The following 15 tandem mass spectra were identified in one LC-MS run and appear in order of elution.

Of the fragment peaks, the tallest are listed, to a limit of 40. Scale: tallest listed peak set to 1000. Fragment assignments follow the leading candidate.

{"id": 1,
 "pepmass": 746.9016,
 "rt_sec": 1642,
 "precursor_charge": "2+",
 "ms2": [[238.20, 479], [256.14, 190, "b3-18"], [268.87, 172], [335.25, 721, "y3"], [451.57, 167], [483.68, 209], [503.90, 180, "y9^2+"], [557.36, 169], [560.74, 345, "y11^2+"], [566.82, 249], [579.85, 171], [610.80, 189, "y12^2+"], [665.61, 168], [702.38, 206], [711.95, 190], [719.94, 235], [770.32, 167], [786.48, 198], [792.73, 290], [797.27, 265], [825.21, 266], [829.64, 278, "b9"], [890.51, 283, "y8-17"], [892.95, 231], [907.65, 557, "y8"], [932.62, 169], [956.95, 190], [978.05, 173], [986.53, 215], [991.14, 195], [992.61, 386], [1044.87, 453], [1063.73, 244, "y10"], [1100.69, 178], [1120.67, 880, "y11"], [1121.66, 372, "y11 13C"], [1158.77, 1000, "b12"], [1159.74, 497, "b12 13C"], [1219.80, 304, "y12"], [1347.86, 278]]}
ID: ATTVGGVSRLTDTSK, probability 0.99

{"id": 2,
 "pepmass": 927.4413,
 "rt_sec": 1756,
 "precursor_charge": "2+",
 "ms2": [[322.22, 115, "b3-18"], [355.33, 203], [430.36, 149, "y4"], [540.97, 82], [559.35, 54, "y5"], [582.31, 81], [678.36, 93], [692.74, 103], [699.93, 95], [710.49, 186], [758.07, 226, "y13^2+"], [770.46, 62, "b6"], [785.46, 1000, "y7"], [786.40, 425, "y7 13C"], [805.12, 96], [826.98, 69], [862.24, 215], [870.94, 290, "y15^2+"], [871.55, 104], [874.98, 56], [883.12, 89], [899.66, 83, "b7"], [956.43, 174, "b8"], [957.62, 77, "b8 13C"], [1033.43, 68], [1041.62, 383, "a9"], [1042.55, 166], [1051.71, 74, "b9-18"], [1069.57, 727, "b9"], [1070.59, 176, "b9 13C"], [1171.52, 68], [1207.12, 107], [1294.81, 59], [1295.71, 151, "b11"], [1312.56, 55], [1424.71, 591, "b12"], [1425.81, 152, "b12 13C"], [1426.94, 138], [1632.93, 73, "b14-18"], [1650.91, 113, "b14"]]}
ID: IPEC[+57.0215]NREGIPEEPEKG, probability 0.99

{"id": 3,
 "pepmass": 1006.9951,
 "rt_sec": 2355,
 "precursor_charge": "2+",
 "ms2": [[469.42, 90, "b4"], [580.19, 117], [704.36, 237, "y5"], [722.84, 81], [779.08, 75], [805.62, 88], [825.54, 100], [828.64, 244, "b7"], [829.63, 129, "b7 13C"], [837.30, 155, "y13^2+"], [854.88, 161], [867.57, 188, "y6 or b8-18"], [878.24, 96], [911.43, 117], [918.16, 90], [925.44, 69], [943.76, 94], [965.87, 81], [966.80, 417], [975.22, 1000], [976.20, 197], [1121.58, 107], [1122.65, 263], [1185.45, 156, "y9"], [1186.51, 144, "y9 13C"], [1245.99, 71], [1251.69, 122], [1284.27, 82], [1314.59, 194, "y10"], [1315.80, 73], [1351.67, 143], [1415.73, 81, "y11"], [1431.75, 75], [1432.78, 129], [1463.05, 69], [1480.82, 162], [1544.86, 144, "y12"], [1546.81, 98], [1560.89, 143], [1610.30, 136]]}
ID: KIVKETEGM[+15.9949]NYWQGWK, probability 0.90

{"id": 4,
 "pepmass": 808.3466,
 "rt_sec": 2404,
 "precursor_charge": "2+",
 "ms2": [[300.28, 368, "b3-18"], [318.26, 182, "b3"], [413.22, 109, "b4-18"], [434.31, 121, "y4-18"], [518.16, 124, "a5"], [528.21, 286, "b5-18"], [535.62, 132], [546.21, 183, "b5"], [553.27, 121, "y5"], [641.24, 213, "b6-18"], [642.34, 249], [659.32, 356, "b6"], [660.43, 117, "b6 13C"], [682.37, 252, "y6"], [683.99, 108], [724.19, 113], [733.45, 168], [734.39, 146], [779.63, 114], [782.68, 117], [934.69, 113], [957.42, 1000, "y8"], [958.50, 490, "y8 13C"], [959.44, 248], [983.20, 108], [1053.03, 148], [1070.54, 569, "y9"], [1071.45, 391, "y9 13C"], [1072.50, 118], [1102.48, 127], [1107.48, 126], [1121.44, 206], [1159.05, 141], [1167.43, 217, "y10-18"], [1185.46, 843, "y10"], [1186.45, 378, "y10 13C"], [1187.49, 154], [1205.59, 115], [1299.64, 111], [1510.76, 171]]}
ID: TDTIDLC[+57.0215]DETGTM[+15.9949]K, probability 0.90

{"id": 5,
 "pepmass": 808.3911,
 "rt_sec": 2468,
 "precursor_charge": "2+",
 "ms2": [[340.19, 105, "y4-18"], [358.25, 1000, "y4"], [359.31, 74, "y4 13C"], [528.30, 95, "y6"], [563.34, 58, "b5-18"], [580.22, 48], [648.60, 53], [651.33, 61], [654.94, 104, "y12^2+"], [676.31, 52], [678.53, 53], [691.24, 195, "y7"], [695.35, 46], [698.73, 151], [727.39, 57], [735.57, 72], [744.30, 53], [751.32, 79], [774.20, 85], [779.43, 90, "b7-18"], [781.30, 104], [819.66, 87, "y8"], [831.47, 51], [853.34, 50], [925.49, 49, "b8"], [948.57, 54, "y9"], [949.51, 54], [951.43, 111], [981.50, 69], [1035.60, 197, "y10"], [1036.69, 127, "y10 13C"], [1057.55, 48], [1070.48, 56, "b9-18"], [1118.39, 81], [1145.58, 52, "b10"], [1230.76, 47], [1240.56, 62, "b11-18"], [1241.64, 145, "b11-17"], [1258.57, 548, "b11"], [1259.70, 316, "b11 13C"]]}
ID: YGSSWSEKYGIPGGK, probability 0.99

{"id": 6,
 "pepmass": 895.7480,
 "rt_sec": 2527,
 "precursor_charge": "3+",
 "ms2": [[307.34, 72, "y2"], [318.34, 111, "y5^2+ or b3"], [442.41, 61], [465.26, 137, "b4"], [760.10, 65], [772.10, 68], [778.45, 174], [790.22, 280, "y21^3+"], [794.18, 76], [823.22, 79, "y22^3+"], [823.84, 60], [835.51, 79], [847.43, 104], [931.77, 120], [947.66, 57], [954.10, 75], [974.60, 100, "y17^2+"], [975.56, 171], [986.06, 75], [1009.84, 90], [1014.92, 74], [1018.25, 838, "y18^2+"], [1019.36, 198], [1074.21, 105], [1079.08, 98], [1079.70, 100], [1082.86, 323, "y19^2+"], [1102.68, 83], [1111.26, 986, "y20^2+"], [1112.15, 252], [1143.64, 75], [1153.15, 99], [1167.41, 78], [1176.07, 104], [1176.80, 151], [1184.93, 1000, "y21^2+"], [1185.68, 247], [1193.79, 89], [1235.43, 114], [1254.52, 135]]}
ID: FAVFGESSSSGTEM[+15.9949]NNKNFSKLC[+57.0215]K, probability 0.90

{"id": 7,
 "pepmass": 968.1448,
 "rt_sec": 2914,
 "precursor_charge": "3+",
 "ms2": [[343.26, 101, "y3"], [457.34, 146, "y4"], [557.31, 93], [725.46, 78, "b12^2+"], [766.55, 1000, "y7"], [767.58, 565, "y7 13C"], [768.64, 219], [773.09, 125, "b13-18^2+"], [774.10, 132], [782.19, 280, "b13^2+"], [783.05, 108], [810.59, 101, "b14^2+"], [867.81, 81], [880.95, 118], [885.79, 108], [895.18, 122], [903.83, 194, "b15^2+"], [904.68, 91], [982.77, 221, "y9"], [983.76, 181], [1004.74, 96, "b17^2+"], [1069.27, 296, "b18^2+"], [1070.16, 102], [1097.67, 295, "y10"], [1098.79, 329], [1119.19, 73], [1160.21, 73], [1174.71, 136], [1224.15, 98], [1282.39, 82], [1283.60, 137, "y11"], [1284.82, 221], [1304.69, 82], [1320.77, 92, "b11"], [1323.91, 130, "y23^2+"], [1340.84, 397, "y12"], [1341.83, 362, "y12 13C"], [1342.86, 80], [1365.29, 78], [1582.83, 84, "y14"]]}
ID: KKYPETQTESQEIGWDSEPLVNPAR, probability 0.90

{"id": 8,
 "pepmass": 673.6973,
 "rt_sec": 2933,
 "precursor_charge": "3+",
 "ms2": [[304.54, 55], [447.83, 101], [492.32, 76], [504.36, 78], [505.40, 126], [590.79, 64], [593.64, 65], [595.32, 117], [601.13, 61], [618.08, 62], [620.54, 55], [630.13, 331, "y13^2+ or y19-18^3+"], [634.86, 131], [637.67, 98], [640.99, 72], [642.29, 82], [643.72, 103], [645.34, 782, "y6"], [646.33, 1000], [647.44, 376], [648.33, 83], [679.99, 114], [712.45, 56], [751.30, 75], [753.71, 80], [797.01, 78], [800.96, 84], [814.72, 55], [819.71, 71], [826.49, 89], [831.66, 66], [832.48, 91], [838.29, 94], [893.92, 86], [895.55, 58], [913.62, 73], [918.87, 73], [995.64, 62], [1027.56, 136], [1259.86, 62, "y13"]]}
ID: LDAM[+15.9949]SLLAAKASGELASNIK, probability 0.90

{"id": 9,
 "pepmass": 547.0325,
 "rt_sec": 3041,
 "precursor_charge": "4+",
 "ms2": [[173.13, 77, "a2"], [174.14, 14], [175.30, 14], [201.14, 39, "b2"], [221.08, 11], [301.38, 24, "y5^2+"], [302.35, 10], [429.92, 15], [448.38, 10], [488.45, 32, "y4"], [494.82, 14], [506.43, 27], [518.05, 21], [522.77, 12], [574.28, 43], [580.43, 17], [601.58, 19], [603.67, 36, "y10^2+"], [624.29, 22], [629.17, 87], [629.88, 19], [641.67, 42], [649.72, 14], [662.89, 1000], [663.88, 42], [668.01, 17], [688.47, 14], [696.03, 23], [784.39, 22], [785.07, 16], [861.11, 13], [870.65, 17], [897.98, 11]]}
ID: TVTFQQFQEAM[+15.9949]KELGQKR, probability 0.90

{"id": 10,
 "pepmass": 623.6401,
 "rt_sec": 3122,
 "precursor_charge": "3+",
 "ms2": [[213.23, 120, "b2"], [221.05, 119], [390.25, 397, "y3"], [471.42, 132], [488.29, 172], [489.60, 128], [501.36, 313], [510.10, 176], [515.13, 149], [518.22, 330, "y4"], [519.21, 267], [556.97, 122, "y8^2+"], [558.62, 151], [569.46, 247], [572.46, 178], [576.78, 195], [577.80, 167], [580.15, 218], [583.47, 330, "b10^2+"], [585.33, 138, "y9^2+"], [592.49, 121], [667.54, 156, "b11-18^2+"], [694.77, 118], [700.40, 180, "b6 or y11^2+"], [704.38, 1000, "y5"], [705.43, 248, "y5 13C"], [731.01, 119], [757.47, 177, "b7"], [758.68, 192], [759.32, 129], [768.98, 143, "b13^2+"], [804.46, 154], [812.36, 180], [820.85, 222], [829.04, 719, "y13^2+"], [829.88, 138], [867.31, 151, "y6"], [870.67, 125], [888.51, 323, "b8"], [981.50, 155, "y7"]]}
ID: IVKETEGMNYWQGWK, probability 0.99

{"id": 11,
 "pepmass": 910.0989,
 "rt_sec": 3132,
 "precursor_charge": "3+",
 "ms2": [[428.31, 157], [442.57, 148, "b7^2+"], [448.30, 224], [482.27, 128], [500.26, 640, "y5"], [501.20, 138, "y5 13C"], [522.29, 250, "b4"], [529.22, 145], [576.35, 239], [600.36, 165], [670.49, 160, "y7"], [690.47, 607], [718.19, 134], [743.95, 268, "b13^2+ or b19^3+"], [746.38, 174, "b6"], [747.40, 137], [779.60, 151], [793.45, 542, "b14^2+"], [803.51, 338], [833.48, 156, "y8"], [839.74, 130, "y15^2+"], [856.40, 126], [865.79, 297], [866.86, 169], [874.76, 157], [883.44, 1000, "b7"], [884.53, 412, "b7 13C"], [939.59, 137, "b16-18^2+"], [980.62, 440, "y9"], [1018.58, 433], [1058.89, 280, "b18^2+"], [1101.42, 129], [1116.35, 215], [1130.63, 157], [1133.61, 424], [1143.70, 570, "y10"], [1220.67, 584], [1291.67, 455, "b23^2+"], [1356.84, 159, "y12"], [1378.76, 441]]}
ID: YSRDSHHPASSFNVYFYGIPQGAK, probability 0.99

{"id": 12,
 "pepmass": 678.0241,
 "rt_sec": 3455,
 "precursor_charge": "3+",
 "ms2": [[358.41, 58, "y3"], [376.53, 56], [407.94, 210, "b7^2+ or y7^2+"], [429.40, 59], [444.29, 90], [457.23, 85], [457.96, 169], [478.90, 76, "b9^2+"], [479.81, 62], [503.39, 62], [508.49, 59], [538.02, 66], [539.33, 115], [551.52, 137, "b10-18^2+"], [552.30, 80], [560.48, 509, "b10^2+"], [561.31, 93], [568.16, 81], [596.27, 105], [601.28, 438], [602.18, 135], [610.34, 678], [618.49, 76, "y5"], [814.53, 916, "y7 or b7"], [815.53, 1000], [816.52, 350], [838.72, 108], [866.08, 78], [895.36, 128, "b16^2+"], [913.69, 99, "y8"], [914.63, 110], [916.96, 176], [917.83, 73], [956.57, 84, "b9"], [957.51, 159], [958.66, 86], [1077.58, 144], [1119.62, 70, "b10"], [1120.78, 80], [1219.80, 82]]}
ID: DREQTLAAAYVPVM[+15.9949]LNPK, probability 0.90

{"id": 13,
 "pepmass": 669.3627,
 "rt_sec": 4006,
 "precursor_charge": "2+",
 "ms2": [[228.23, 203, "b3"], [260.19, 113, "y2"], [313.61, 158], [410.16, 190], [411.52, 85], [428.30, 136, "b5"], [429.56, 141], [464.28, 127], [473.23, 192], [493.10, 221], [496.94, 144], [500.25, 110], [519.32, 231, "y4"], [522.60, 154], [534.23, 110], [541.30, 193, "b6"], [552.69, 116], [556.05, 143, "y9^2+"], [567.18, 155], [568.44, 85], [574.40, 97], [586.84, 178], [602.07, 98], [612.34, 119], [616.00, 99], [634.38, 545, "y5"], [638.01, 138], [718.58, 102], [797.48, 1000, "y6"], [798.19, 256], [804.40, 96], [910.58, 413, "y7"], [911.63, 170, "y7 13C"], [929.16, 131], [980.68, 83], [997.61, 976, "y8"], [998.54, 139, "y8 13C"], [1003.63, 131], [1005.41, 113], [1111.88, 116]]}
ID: AGVISLYDC[+57.0215]VLK, probability 0.99

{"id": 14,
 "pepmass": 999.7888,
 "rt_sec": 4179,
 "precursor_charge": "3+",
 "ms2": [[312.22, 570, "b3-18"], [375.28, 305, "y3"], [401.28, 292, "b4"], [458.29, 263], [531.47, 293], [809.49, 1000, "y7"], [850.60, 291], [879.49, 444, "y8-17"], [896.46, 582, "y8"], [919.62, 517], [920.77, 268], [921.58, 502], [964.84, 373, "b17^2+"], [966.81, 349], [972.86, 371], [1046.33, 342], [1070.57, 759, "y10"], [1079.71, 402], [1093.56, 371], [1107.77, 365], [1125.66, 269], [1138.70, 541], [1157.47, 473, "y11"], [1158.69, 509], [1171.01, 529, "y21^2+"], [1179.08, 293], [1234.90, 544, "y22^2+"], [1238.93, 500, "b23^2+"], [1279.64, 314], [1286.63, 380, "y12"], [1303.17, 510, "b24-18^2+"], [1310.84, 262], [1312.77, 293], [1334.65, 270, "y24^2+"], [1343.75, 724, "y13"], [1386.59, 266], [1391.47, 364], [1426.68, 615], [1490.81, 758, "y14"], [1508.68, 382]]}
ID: [+42.0106]-ASEAEKTFQRFAVFGESSSSGTEM[+15.9949]NNK, probability 0.99

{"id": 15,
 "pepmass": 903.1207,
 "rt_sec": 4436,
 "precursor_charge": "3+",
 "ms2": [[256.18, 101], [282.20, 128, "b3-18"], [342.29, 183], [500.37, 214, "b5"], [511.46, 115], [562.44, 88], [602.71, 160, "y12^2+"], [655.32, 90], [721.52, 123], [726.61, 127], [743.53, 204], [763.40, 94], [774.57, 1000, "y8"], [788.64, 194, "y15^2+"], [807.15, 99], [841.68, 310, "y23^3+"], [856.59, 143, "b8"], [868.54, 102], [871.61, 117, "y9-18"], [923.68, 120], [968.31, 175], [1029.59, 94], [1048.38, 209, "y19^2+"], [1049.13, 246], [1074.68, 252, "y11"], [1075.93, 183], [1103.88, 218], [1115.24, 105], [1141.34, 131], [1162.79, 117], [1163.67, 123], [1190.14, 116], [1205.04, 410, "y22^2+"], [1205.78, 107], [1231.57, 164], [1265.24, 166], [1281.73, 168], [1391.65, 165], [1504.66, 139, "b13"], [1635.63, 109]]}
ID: SPDEALENIYKLMEGKDPATTGVTK, probability 0.90

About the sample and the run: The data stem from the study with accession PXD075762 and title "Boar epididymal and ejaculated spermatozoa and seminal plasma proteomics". Organism(s): Sus scrofa domesticus. Proteins were digested with trypsin. Acquisition details: instrument LTQ Orbitrap Velos, fragmentation CID. Fragments were measured at unit resolution, so match them within 0.5 m/z.